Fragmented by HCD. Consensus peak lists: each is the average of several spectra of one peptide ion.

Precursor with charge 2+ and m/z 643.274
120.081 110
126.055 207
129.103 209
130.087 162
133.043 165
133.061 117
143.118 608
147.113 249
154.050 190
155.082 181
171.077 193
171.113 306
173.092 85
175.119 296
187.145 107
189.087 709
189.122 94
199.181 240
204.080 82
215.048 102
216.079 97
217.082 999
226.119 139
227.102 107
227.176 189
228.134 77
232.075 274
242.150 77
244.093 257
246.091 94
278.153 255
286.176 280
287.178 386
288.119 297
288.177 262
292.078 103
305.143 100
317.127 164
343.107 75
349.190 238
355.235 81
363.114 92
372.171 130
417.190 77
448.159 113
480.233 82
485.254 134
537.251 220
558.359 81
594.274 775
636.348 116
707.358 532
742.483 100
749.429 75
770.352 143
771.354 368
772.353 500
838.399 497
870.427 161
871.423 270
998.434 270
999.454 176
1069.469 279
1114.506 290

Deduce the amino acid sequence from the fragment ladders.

The neutral mass calculated from the precursor m/z 643.274 and charge 2+ is 1284.533 Da.

y-ion ladder, read starting at the C-terminus, from H2O plus a proton (19.018):
y1 147.113: +128.095 = K
y2 278.153: +131.040 = M
y3 349.190: +71.037 = A
y4 480.233: +131.043 = M
y5 537.251: +57.018 = G
y6 594.274: +57.023 = G
y7 707.358: +113.084 = L/I
y8 838.399: +131.041 = M
y ion 998.434: +160.035 = a gap (could be C + G, in either order)
y ion 1069.469: +71.035 = A
Gap between the last y ion and the whole peptide (MH+): 216.07 = a gap (could be D + T, or E + S, in either order)

b ions read from the N-terminal end; the starting point is a proton (1.007):
b2 217.082: +216.075 = a gap (could be C + L/I, or D + T, or E + S, in either order)
b3 288.119: +71.037 = A

Sequence with mass gaps: [216.075 Da]A[160.035 Da]MLGGMAMK. Read L as L or I.

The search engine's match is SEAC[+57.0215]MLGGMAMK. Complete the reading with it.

Gap 216.075 -> SE (216.075)
Gap 160.035 -> C[+57.0215] (160.031)
Peptide mass: 1284.533 Da (calculated).

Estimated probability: 99%
Peak annotations:
y1-H2O: 129.103
y1-NH3: 130.087
C(cam) immonium: 133.043
y1: 147.113
a2: 189.087
b2: 217.082
LGG internal: 228.134
GGM internal: 246.091
y2: 278.153
b3: 288.119
GGMA internal: 317.127
y3: 349.190
AC[+57.0215]M internal: 363.114
y4: 480.233
y5: 537.251
y6: 594.274
y7: 707.358
y8: 838.399
y9: 998.434
y9 M+1: 999.454
y10: 1069.469